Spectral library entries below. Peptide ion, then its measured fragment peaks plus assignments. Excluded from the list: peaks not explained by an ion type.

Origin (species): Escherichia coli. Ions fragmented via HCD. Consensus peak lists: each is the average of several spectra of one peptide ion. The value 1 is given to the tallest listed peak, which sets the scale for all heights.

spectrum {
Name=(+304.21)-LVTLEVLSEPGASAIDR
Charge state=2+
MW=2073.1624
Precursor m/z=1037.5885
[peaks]
158.094 0.05 <y1-NH3>
175.120 0.65 <y1>
226.120 0.04 <internal PGA>
305.212 0.30 <intact tag>
384.185 0.04 <internal PGASA>
390.304 0.15 <a1>
418.296 1.00 <b1>
489.370 0.04 <a2>
517.365 0.32 <b2>
600.401 0.08 <b3-H2O>
618.416 0.17 <b3>
731.496 0.08 <b4>
786.417 0.46 <y8>
860.541 0.22 <b5>
915.452 0.09 <y9>
959.604 0.12 <b6>
1002.495 0.13 <y10>
1115.568 0.14 <y11>
1214.643 0.15 <y12>
1343.674 0.10 <y13>
1456.753 0.10 <y14>
1557.816 0.27 <y15>
1656.884 0.23 <y16>
}
Posterior probability: 99%

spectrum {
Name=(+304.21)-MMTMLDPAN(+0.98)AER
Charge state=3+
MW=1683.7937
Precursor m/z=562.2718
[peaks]
102.056 0.37 <Imm-E>
104.053 0.92 <Imm-M>
175.120 0.75 <y1>
305.210 0.49 <intact tag>
329.662 0.20 <y6++>
375.199 1.00 <y3>
436.251 0.73 <b1>
473.204 0.14 <y4-NH3>
490.227 0.70 <y4>
567.293 0.47 <b2>
650.329 0.44 <b3-H2O>
658.318 1.00 <y6>
668.341 0.48 <b3>
799.380 0.22 <b4>
}
Posterior probability: 99%

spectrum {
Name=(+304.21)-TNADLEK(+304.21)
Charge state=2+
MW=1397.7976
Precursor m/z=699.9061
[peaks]
305.210 0.65 <intact tag>
406.259 0.32 <b1>
451.318 1.00 <y1>
520.303 0.33 <b2>
580.360 0.24 <y2>
591.341 0.28 <b3>
689.346 0.15 <b4-NH3>
690.900 0.20 <precursor-H2O++>
691.399 0.23 <precursor-NH3++>
693.446 0.40 <y3>
706.368 0.97 <b4>
808.476 0.16 <y4>
819.452 0.27 <b5>
920.495 0.16 <a6>
948.497 0.44 <b6>
993.554 0.19 <y6>
}
Posterior probability: 99%

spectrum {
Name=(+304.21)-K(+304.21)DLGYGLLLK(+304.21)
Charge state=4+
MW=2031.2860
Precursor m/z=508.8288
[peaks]
136.077 0.43 <Imm-Y>
229.119 0.04 <internal DL>
282.705 0.06 <y2++>
305.212 0.14 <intact tag>
369.260 0.08 <b1++>
426.774 0.49 <b2++>
451.319 0.92 <y1>
483.316 0.11 <b3++>
511.828 0.34 <b4++>
564.404 0.38 <y2>
593.361 0.18 <b5++>
621.871 1.00 <b6++>
677.488 0.06 <y3>
678.411 0.29 <b7++>
734.955 0.04 <b8++>
}
Posterior probability: 99%